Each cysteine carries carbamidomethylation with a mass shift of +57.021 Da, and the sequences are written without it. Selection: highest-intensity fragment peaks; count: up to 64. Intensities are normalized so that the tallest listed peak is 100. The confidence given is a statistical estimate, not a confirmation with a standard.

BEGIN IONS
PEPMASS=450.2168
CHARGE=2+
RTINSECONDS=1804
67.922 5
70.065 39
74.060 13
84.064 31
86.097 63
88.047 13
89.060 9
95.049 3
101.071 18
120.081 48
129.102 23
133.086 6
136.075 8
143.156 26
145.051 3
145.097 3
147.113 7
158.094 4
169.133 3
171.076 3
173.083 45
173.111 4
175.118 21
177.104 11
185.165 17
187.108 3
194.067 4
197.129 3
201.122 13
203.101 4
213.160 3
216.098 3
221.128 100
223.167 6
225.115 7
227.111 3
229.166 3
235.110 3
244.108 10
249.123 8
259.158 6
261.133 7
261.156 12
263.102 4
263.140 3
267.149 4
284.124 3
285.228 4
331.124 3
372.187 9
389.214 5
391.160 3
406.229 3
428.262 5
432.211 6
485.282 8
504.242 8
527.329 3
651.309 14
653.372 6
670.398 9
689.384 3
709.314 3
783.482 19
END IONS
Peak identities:
y1 +K: 147.113
y2 +N: 261.156
y3 +Q: 389.214
y4 +D: 504.242
y5 +F: 651.309
b2 +TF: 249.123
y1-H2O: 129.102
y3-NH3: 372.187
y4-NH3^2+: 244.108
a1: 74.060
a2: 221.128
internal FDQ: 391.160
Q immonium: 101.071
F immonium: 120.081
ID: TFFDQNK
Confidence in the match: 0.99
Calculated monoisotopic mass: 898.4185 Da
Error: +0.6 ppm
Share of listed intensity explained: 37%
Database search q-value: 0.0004
Protein: Beta-fructofuranosidase (LOC112283601, A0A2K1KFF0)
Neutral mass: 898.419 Da
Order not shown by the fragments: T1-F2

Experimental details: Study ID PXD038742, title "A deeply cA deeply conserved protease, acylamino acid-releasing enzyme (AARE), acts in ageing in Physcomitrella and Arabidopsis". The study examines the role of acylamino acid-releasing enzymes (AARE), proteases acting on oxidized proteins, in plant ageing in the moss Physcomitrella and in Arabidopsis. Proteomics here covers immunoprecipitations of Citrine-tagged PpAARE isoforms from Physcomitrella protonema to identify the tagged protein and its interaction partners, including other AARE isoforms. Conditions of this sample: organism: Physcomitrella patens. Digestion of the proteins employed trypsin. Acquired on Q Exactive.